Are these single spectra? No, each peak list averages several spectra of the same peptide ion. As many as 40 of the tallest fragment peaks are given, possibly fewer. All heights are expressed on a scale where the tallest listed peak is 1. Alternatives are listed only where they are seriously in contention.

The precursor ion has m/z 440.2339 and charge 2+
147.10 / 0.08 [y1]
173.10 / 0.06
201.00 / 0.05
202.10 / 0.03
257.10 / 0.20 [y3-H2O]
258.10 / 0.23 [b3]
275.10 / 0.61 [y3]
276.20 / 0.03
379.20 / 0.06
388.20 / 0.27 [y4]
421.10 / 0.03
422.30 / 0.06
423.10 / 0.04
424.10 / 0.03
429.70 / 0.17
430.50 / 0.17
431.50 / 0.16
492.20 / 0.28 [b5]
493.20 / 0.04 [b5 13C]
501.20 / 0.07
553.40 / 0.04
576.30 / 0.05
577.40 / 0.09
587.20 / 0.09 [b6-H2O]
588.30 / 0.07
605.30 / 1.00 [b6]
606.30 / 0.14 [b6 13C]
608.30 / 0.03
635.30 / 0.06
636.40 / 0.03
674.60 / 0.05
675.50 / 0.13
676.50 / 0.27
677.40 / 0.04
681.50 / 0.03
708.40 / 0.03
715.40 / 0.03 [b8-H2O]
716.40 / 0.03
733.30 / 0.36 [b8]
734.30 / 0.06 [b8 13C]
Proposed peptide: GTVM(+15.99)SLAGK
Match probability: 0.70
Other possibilities: YAQELQK (0.15); DTMGSIKK (0.05)

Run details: Species: Rattus norvegicus. Spectra were acquired by CID fragmentation. Low-resolution MS/MS; allow 0.5 m/z on fragment masses.